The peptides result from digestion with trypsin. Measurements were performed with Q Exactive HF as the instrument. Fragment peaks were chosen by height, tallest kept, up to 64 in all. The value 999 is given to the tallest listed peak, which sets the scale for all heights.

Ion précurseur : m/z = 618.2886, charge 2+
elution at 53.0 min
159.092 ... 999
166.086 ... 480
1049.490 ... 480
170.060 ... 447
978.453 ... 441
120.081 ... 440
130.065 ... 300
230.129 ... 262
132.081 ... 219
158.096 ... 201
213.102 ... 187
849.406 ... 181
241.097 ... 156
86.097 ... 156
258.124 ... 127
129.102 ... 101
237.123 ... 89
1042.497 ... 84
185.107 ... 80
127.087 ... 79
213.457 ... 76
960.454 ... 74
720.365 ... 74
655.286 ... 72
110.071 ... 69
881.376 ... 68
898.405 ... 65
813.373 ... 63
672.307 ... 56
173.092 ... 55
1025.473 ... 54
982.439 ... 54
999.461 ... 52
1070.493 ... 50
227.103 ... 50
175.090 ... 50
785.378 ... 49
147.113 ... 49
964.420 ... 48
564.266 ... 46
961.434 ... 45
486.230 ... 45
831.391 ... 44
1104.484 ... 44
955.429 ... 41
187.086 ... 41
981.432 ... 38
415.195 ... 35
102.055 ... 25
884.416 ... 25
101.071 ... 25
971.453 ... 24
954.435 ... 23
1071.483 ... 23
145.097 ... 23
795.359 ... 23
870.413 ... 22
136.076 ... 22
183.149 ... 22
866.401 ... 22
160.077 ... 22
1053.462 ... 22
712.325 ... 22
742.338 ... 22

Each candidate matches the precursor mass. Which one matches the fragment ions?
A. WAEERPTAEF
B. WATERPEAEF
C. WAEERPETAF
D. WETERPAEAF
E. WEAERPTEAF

Choose C, WAEERPETAF. How many b and y ions match? 10 for A, 6 for B, 12 for C, 6 for D and 10 for E.

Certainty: 99%
Matched peaks: 166.09 is y1 | 237.12 is y2 | 564.27 is y5 | 720.37 is y6 | 849.41 is y7 | 978.45 is y8 | 1049.49 is y9 | 258.12 is b2 | 672.31 is b5 | 898.41 is b7 | 999.46 is b8 | 1070.49 is b9 | 961.43 is y8-17 | 655.29 is b5-17 | 881.38 is b7-17 | 1053.46 is b9-17 | 230.13 is a2 | 870.41 is a7 | 971.45 is a8 | 1042.50 is a9 | 145.10 is TA-28 internal | 173.09 is TA internal | 227.10 is PE internal | 415.20 is EER internal | 486.23 is AEER internal | 102.06 is imm E | 120.08 is imm F | 159.09 is imm W